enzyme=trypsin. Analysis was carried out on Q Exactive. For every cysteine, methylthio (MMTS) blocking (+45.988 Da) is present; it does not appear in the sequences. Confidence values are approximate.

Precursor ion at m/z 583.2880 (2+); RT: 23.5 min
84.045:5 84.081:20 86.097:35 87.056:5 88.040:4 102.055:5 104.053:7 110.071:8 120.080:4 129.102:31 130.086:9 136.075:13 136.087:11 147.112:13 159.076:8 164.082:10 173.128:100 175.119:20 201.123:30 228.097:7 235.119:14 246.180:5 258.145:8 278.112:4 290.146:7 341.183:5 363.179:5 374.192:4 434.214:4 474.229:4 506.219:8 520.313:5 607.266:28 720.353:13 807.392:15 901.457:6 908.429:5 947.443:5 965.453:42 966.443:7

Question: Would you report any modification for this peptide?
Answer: None to report.

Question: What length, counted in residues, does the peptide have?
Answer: Number of residues: 11.

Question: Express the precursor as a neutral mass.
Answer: The value is 1164.561 Da, the product of (m/z − 1.00728) and 2.

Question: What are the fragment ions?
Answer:
175.119	y1 +R
290.146	y2 +D
506.219	y4 +SE
607.266	y5 +T
720.353	y6 +L
807.392	y7 +S
908.429	y8 +T
965.453	y9 +G
201.123	b2 +SL
258.145	b3 +G
947.443	y9-H2O
474.229	y9-H2O²⁺
341.183	b4-H2O
173.128	a2
159.076	internal GT
84.045	E-H2O immonium
86.097	L/I immonium
88.040	D immonium
102.055	E immonium

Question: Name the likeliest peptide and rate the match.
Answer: SLGTSLTSEDR (99%)

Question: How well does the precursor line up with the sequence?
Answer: Error in ppm: -0.7 (calculated m/z 583.2884).

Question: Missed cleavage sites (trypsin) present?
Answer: It has none.

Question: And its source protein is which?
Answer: LOW QUALITY PROTEIN: uncharacterized protein LOC103520694 (LOC103520694, A0A3Q0JK34), residues 187 to 197.